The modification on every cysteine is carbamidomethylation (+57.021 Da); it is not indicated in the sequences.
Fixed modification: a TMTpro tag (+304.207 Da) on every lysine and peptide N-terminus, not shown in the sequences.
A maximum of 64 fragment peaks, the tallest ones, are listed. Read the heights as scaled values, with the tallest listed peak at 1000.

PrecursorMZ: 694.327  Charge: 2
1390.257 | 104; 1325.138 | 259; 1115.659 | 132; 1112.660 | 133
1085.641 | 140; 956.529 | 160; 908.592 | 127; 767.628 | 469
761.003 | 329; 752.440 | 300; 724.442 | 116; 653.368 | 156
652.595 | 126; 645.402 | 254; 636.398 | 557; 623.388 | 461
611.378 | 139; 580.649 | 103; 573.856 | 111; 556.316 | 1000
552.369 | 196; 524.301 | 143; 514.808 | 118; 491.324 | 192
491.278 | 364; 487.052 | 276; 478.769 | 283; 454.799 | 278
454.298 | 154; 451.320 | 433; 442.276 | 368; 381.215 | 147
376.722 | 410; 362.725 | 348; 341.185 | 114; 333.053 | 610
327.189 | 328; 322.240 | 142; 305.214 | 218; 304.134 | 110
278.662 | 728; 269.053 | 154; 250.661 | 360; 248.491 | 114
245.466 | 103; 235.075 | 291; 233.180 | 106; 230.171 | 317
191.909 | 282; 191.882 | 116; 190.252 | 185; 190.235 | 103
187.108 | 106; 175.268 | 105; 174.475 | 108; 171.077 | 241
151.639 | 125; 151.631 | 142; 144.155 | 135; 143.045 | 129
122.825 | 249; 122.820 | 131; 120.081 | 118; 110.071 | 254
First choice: HNPVFGVM[Oxidation]S[Phospho]
Certainty: 99%
Molecular formula: C52[13C]7H92N13[15N]2O19PS
Calculated mass: 1386.6328 Da
Explained intensity: 30%
Cleavages seen: 6 of 8
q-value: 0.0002
Observed mass: 1386.639 Da
Matched peaks:
556.316,b2
333.053,y2
376.722,b4++
442.276,b1
752.440,b4
235.075,y2-H3PO4
478.769,b6++
110.071,imm H
305.214,whole tag
956.529,b6
653.368,b3
269.053,y2-CH4SO
120.081,imm F
724.442,a4
304.134,internal GVM[Oxidation]

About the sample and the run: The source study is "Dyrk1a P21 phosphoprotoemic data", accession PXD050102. Sample source (organism): Mus musculus. The sample: material: whole brain; time: postnatal day 21; extract: phosphopeptide immunoaffinity enrichment. Proteins were cut into peptides with trypsin. The peptide ions were fragmented by HCD; the mass spectrometer was Orbitrap Fusion.